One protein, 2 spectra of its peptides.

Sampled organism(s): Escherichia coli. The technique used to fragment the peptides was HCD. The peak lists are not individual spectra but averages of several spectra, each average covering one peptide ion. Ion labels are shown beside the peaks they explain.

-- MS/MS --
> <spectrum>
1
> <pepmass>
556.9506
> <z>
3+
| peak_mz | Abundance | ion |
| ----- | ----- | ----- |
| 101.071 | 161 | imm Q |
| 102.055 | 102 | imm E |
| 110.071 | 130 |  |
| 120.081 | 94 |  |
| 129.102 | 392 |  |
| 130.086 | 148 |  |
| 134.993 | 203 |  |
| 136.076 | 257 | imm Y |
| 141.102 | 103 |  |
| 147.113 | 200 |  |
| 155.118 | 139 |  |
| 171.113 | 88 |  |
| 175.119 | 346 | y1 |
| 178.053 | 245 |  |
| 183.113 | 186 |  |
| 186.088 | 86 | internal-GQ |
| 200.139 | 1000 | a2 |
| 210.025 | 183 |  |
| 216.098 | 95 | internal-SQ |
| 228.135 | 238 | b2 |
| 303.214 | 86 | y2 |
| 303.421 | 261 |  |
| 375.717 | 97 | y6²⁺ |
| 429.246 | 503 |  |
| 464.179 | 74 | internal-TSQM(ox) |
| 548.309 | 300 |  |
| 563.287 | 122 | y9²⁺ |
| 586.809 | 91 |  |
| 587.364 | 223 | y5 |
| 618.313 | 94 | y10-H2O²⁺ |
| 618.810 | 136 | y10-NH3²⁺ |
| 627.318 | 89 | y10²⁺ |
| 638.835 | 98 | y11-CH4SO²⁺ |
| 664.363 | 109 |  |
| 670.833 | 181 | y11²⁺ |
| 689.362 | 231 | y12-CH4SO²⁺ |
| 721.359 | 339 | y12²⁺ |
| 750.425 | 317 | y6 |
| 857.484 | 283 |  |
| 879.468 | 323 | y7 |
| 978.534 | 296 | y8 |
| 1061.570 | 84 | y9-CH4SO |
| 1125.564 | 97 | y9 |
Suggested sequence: NLTSQM(ox)VEYGQVKR
Posterior probability: 0.99

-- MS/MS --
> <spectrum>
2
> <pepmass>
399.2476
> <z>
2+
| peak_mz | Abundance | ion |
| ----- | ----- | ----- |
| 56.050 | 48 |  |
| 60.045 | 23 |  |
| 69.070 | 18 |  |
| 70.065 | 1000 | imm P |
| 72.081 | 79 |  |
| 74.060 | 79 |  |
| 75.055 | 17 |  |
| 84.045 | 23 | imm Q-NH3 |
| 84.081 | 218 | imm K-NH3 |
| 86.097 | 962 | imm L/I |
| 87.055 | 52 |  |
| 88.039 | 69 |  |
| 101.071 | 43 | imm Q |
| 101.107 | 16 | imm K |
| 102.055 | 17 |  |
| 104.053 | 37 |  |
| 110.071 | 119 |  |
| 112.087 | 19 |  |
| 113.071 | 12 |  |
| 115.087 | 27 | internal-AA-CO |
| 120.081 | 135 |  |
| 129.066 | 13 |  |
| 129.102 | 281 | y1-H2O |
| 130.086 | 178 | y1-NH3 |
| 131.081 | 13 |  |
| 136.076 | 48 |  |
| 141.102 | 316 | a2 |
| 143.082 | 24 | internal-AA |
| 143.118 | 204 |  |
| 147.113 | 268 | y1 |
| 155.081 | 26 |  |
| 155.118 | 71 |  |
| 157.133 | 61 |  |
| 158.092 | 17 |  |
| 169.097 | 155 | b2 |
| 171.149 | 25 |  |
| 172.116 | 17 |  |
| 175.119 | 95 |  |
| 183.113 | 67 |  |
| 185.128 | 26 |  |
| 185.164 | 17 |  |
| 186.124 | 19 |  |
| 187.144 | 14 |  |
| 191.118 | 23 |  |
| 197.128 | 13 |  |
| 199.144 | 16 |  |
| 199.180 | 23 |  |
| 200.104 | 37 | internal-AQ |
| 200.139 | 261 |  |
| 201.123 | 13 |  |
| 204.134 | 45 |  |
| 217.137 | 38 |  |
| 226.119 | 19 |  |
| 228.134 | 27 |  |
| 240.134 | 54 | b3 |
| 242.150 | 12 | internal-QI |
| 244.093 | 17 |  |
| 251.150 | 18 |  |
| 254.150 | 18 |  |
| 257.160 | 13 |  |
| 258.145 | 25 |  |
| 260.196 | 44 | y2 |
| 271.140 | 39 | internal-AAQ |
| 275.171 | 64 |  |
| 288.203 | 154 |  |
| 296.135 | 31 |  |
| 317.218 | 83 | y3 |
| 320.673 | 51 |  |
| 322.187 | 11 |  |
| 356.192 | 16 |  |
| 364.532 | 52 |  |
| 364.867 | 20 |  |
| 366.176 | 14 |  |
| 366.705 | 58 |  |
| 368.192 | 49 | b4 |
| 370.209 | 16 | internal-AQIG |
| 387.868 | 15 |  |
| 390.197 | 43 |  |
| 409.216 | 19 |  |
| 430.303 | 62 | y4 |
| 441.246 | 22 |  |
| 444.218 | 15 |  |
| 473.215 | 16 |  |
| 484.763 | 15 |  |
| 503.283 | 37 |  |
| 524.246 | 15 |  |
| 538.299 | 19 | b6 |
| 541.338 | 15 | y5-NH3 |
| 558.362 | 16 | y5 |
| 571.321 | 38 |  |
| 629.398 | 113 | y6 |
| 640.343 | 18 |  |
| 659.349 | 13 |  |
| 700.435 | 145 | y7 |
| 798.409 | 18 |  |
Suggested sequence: PAAQIGLK
Posterior probability: 0.99

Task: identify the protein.
Periplasmic serine endoprotease DegP (degP, P0C0V0).

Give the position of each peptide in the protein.
NLTSQMVEYGQVKR (275-288), PAAQIGLK (421-428).

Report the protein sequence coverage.
Covered: 22 of 474 residues = 5%.